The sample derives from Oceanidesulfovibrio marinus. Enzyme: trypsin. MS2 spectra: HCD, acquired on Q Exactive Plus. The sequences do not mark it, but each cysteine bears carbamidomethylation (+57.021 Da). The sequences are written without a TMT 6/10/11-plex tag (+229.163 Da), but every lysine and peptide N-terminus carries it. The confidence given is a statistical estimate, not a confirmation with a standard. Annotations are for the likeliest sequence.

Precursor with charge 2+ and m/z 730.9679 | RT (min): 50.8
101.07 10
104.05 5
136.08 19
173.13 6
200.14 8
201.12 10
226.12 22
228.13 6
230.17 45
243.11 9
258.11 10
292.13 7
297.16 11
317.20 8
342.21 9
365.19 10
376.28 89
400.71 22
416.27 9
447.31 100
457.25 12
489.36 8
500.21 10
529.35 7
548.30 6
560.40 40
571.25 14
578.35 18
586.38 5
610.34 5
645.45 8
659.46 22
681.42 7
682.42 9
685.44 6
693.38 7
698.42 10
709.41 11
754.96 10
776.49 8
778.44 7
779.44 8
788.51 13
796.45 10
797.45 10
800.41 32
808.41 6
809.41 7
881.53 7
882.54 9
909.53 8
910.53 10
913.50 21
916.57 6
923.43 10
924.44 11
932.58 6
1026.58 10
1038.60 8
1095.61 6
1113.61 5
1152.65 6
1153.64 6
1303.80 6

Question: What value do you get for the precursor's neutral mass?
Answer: 1459.921 Da, which is the difference m/z − 1.00728 multiplied by 2.

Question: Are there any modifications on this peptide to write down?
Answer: No, there is none to report.

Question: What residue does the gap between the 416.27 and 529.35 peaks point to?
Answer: The match is leucine or isoleucine (L/I): gap 113.08, residue mass 113.08.

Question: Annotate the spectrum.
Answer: 104.05 = M immonium | 230.17 = intact tag | 317.20 = b1 | 376.28 = y1 | 416.27 = b2 | 489.36 = y2 | 529.35 = b3 | 586.38 = b4 | 645.45 = y4 | 685.44 = b5 | 776.49 = y5 | 932.58 = y7

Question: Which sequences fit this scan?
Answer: SVLGVMGVIK - 99%